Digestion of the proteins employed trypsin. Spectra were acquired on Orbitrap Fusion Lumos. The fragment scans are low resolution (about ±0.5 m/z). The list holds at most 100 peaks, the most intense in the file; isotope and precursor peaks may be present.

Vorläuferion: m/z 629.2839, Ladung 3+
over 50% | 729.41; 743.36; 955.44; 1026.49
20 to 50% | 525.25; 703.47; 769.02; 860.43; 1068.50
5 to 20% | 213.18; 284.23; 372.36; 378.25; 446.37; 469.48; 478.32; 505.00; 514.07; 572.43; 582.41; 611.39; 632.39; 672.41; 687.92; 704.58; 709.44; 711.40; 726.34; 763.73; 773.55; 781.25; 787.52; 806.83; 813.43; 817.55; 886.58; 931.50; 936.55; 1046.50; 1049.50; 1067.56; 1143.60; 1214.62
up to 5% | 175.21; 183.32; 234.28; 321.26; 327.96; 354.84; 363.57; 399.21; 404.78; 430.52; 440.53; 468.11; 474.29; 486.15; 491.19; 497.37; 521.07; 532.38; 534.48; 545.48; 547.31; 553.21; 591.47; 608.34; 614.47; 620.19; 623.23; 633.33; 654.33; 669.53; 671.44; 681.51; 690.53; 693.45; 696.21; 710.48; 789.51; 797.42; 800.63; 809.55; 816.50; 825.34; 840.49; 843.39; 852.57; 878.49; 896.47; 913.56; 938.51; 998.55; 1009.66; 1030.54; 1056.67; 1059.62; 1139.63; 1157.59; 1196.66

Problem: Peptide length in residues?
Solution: 17 residues in total.

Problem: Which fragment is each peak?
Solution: y3 (321.26), y4 (378.25), b8(2+) (478.32), b9(2+) (514.07), y5 (525.25), y11(2+) (572.43), y6-H2O (654.33), y6 (672.41), y7-H2O (711.40), b6-NH3 (726.34), y7 (729.41), b6 (743.36), b7 (840.49), y8 (860.43), y9 (931.50), b8 (955.44), b9 (1026.49), y10 (1046.50), y11 (1143.60), b10 (1157.59), b11 (1214.62)

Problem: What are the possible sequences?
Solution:
1. IRDENDPDAMGFFGSSK, very strong

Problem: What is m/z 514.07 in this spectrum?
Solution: The peak at m/z 514.07 comes from b9(2+), that is, the first 9 residues (IRDENDPDA), charge 2+.